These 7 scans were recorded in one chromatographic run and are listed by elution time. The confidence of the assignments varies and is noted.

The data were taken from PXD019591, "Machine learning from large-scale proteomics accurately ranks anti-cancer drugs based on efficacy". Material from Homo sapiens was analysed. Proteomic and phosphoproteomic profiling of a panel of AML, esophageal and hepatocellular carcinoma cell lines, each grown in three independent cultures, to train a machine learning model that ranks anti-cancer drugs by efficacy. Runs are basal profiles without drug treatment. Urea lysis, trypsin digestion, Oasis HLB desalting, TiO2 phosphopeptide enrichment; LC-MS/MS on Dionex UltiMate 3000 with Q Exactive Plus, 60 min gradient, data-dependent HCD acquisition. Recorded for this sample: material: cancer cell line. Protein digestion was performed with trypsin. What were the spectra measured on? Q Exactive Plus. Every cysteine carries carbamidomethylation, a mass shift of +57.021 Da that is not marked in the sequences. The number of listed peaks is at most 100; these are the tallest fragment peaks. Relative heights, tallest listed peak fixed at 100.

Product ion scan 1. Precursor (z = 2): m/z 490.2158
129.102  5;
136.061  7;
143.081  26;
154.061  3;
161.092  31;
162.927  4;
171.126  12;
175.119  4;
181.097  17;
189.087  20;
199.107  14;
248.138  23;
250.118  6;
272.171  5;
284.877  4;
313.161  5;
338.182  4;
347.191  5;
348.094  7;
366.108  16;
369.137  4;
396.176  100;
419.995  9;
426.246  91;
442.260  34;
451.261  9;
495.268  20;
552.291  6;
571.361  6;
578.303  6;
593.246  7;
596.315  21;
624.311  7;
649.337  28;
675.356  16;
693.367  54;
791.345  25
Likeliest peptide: STPTS[Phospho]PGPR
Conf.: confident, 99%
Identified fragments: 161.092 is a2; 175.119 is y1; 181.097 is internal TP-H2O; 189.087 is b2; 199.107 is internal TP; 248.138 is y5-H3PO4²⁺; 272.171 is y2; 347.191 is y7-H3PO4²⁺; 348.094 is internal PTS[Phospho]-H2O; 366.108 is internal PTS[Phospho]; 396.176 is y7²⁺; 426.246 is y4; 495.268 is y5-H3PO4; 593.246 is y5; 596.315 is y6-H3PO4; 693.367 is y7-H3PO4; 791.345 is y7

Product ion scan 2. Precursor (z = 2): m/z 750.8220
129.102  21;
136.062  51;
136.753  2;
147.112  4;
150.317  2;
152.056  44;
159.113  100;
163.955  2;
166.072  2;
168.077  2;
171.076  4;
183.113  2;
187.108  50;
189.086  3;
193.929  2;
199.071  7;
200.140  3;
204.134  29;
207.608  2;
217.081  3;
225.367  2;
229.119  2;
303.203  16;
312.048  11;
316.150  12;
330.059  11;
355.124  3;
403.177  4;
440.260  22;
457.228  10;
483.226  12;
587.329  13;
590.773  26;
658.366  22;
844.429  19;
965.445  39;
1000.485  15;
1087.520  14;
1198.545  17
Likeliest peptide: SVESSS[Phospho]GEAFHVGK
Conf.: fairly confident, 95%
Identified fragments: 129.102 is y1-H2O; 147.112 is y1; 159.113 is a2; 187.108 is b2; 189.086 is internal ES-CO; 199.071 is internal ES-H2O; 204.134 is y2; 217.081 is internal ES; 229.119 is internal VE; 303.203 is y3; 316.150 is b3; 403.177 is b4; 440.260 is y4; 457.228 is y9-H3PO4²⁺; 587.329 is y5; 658.366 is y6; 844.429 is y8; 1000.485 is y10-H3PO4; 1087.520 is y11-H3PO4

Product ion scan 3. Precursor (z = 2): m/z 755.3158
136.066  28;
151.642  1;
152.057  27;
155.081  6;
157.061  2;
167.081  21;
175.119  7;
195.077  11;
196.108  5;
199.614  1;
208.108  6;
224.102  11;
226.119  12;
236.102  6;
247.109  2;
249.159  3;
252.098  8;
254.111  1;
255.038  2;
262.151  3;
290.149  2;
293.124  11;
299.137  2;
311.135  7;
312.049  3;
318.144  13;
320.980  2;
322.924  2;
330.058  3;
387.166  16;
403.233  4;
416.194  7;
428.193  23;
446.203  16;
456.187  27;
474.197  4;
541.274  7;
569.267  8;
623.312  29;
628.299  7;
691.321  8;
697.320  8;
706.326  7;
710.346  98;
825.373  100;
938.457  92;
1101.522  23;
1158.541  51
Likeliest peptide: SS[Phospho]PGYIDSPTYSR
Conf.: leaning, 65%
Other contenders: S[Phospho]SPGYIDSPTYSR (doubtful, 30%)
The peaks do not settle the modification site.
Identified fragments, taking the likeliest candidate: 155.081 is internal PG; 157.061 is b2-H3PO4; 175.119 is y1; 254.111 is b3-H3PO4; 255.038 is b2; 262.151 is y2; 311.135 is b4-H3PO4; 318.144 is internal PGY; 474.197 is b5-H3PO4; 623.312 is y5; 628.299 is y11²⁺; 706.326 is precursor-H3PO4²⁺; 710.346 is y6; 825.373 is y7; 938.457 is y8; 1101.522 is y9; 1158.541 is y10

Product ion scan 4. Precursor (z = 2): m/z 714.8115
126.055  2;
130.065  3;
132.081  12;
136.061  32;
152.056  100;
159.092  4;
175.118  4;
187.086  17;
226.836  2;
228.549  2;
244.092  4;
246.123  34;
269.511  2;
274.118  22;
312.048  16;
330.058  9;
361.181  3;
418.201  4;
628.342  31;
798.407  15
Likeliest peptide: SWSTATS[Phospho]PLGGER
Conf.: leaning, 75%
Other contenders: SWSTAT[Phospho]SPLGGER (doubtful, 10%)
The peaks do not settle the modification site.
Identified fragments, taking the likeliest candidate: 159.092 is imm(W); 175.118 is y1; 244.092 is internal GGE; 246.123 is a2; 274.118 is b2; 361.181 is y3; 418.201 is y4; 628.342 is y6; 798.407 is y8-H3PO4

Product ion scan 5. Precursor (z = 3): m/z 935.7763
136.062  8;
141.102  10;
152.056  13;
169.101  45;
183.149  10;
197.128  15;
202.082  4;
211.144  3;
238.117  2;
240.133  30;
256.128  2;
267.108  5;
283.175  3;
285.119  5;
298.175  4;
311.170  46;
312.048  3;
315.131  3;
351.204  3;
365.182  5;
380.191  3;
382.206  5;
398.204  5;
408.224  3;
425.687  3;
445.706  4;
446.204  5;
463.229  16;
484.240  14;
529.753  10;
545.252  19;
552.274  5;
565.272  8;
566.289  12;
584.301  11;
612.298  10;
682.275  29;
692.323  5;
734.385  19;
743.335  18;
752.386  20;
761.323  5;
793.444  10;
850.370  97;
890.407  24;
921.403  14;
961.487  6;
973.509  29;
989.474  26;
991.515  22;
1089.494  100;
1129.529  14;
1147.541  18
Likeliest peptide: PISADQMFVSAPVNSTAPAAPAPSSS[Phospho]PK
Conf.: leaning, 65%
Other contenders: PISADQMFVSAPVNSTAPAAPAPSS[Phospho]SPK (doubtful, 15%); PISADQMFVSAPVNSTAPAAPAPS[Phospho]SSPK (doubtful, 5%)
The peaks do not settle the modification site.
Identified fragments, taking the likeliest candidate: 183.149 is a2; 197.128 is internal PV; 202.082 is internal NS; 211.144 is b2; 238.117 is internal SAP-H2O; 240.133 is internal APA; 256.128 is internal SAP; 298.175 is b3; 311.170 is internal PVN; 315.131 is internal ADQ; 351.204 is b4-H2O; 382.206 is internal APVN; 398.204 is internal PVNS; 408.224 is internal PAAPA; 425.687 is y8²⁺; 484.240 is b5; 545.252 is y11²⁺; 584.301 is y6-H3PO4; 612.298 is b6; 682.275 is y6; 743.335 is b7; 752.386 is y8-H3PO4; 850.370 is y8; 890.407 is b8; 921.403 is y9; 989.474 is b9; 991.515 is y11-H3PO4; 1089.494 is y11; 1129.529 is b11-H2O; 1147.541 is b11

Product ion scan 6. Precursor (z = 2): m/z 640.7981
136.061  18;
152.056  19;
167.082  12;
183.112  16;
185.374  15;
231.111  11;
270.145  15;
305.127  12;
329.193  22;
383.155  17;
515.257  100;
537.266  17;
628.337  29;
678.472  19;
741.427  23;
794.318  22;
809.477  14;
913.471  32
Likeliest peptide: SS[Phospho]LGDLLGEGPR
Conf.: tentative, 50%
Other contenders: S[Phospho]SLGDLLGEGPR (doubtful, 35%)
The peaks do not settle the modification site.
Identified fragments, taking the likeliest candidate: 270.145 is b3-H3PO4; 329.193 is y3; 515.257 is y5; 628.337 is y6; 741.427 is y7; 913.471 is y9

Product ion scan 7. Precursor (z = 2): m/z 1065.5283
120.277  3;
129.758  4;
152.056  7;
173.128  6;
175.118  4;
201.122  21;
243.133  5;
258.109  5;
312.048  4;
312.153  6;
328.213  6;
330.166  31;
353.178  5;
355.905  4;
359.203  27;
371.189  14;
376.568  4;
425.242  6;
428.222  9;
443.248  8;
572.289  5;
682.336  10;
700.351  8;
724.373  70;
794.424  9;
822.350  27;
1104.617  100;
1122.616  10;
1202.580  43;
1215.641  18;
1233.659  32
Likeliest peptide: SLELQEVEPLGLPQAS[Phospho]PSR
Conf.: confident, 98%
Identified fragments: 173.128 is a2; 175.118 is y1; 201.122 is b2; 243.133 is internal LE; 258.109 is internal QE; 312.153 is b3-H2O; 330.166 is b3; 353.178 is internal ELQ-H2O; 359.203 is y3; 371.189 is internal ELQ; 425.242 is b4-H2O; 428.222 is y4-H3PO4; 443.248 is b4; 682.336 is b6-H2O; 700.351 is b6; 724.373 is y7-H3PO4; 822.350 is y7; 1104.617 is y11-H3PO4; 1202.580 is y11; 1233.659 is y12-H3PO4